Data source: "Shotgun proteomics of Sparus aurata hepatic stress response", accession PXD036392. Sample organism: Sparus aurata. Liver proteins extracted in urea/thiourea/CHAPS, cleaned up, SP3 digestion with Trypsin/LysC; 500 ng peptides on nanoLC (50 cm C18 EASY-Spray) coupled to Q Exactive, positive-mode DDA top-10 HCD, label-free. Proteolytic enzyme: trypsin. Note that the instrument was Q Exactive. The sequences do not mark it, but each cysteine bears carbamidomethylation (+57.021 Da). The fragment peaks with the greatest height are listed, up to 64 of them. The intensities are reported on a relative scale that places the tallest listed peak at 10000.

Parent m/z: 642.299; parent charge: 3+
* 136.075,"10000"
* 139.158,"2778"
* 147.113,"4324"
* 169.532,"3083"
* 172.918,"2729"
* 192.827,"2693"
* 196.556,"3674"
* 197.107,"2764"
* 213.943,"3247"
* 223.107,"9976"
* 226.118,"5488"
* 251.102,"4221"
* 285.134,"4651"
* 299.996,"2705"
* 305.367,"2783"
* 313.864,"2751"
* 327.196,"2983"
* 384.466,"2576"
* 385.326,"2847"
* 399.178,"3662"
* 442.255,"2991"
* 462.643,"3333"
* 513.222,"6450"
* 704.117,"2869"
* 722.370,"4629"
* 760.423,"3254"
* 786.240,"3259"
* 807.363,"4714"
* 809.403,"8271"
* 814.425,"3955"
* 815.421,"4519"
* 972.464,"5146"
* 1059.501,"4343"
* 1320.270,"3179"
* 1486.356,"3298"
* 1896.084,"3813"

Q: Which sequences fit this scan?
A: FHNNPQQSYSAEFEVK (confidence 0.99)

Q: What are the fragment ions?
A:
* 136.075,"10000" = Y immonium
* 139.158,"2778" = ?
* 147.113,"4324" = y1
* 169.532,"3083" = ?
* 172.918,"2729" = ?
* 192.827,"2693" = ?
* 196.556,"3674" = ?
* 197.107,"2764" = ?
* 213.943,"3247" = ?
* 223.107,"9976" = ?
* 226.118,"5488" = ?
* 251.102,"4221" = ?
* 285.134,"4651" = b2
* 299.996,"2705" = ?
* 305.367,"2783" = ?
* 313.864,"2751" = ?
* 327.196,"2983" = ?
* 384.466,"2576" = ?
* 385.326,"2847" = ?
* 399.178,"3662" = b3
* 442.255,"2991" = ?
* 462.643,"3333" = ?
* 513.222,"6450" = b4
* 704.117,"2869" = ?
* 722.370,"4629" = y6
* 760.423,"3254" = ?
* 786.240,"3259" = ?
* 807.363,"4714" = ?
* 809.403,"8271" = y7
* 814.425,"3955" = ?
* 815.421,"4519" = ?
* 972.464,"5146" = y8
* 1059.501,"4343" = y9
* 1320.270,"3179" = ?
* 1486.356,"3298" = ?
* 1896.084,"3813" = ?

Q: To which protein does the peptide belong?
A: Complement C3-like (LOC115582874, A0A671YQN5), residues 217 to 232; it is shared, with other genes numbering 2.

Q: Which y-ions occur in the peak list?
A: y1, y6, y7, y8 and y9.

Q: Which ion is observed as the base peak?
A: The annotation at m/z 136.075 is Y immonium, which stands for the immonium ion of tyrosine.

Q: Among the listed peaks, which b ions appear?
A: b2, b3 and b4.